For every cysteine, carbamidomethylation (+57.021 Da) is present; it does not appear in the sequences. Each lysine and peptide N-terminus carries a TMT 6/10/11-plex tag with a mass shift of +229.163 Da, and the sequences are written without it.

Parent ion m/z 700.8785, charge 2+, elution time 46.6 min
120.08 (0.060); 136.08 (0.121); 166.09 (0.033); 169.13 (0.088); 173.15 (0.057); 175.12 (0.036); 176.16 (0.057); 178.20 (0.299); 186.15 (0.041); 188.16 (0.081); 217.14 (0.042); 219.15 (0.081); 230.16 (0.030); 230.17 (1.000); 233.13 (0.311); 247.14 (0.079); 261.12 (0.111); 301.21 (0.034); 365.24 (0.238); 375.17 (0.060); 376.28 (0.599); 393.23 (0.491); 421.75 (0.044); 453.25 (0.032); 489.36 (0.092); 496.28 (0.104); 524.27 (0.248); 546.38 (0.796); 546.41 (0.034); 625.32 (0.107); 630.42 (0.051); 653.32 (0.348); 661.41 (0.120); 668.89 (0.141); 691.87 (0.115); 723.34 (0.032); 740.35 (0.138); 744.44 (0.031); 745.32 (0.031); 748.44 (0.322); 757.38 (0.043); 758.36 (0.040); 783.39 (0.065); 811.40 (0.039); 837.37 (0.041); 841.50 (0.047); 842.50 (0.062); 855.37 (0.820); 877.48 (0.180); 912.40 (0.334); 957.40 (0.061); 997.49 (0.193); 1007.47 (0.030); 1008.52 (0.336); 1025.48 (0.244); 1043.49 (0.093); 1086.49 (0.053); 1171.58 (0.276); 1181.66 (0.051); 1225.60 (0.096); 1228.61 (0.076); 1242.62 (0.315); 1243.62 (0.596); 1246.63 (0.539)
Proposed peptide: YMESDGIK, firm
PTMs: only the fixed ones
Share of listed intensity explained: 62%
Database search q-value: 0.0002
Residues the ladder does not order: none
Explained peaks: 376.28 [y1]; 489.36 [y2]; 546.38 [y3]; 661.41 [y4]; 748.44 [y5]; 877.48 [y6]; 1008.52 [y7]; 393.23 [b1]; 524.27 [b2]; 653.32 [b3]; 740.35 [b4]; 855.37 [b5]; 912.40 [b6]; 1025.48 [b7]; 837.37 [b5-18]; 1007.47 [b7-18]; 365.24 [a1]; 496.28 [a2]; 625.32 [a3]; 997.49 [a7]; 691.87 [p-18^2]; 136.08 [immonium Y]; 230.17 [cleaved tag]

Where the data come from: Sample source (organism): Mus musculus. Sample conditions: run type: fraction series; material: liver; genotype: Hlcs floxed; time: 24 h fasted; tmt mix: eGFP-injected control and iCre-injected Hlcs liver knockout; fraction: 13. Cleaved with trypsin. Instrument: Orbitrap Fusion Lumos (fragmentation by HCD).